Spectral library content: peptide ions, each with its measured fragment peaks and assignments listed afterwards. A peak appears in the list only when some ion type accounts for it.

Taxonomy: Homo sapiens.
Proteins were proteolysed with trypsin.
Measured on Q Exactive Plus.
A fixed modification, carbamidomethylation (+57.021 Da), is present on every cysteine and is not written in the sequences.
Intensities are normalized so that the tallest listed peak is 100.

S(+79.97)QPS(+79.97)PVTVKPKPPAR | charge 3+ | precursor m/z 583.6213
665.408 : 100.00% [y6]
678.410 : 81.00% [y13-H3PO4^2]
595.372 : 78.53% [y11^2]
440.261 : 47.89% [y4]
175.119 : 30.67% [y1]
485.267 : 28.95% [y13^3]
198.087 : 26.27% [b2-H3PO4]
497.313 : 23.73% [y9^2]
629.881 : 20.65% [y12-H3PO4^2]
397.253 : 18.28% [y7^2]
Est. probability: 99%